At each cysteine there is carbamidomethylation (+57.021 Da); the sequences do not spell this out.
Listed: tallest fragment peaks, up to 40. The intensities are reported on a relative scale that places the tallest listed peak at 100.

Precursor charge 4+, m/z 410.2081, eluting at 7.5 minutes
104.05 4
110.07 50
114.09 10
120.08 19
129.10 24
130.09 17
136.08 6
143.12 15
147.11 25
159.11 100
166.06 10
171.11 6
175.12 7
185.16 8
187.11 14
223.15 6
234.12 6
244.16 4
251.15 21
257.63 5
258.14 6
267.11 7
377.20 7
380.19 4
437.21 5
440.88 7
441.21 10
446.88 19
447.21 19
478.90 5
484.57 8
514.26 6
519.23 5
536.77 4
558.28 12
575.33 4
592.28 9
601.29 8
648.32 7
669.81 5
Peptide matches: {"SVLHEGLHNHHTEK": "99%"}
Mods: none | Error: -2.3 ppm | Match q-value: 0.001 | Measured neutral mass: 1636.803 Da | Peptide ends: one end was not made by the enzyme | Order not shown by the fragments: S1-V2, G6-H10, T12-E13
Annotation: 110.07 = imm(H), 129.10 = y1-18, 130.09 = y1-17, 143.12 = int. GL-28, 147.11 = y1, 159.11 = a2, 171.11 = int. GL, 187.11 = b2, 223.15 = int. LH-28, 251.15 = int. LH, 257.63 = y4^2, 258.14 = y2-18, 267.11 = int. HE, 377.20 = y3, 380.19 = int. LHE, 437.21 = int. LHEG, 446.88 = y11^3, 447.21 = y11^3 M+1, 484.57 = y12^3, 514.26 = y4, 536.77 = y9^2, 592.28 = y10-18^2, 601.29 = y10^2, 669.81 = y11^2

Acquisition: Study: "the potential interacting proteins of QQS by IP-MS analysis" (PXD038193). The material is from Arabidopsis thaliana. Experimental condition: material: anthers; time: flower stage 12-15; genotype: QQS overexpression (35S:QQS-Flag); extract: anti-FLAG immunoprecipitation. The proteins had been digested by trypsin. MS2 spectra: HCD, acquired on LTQ.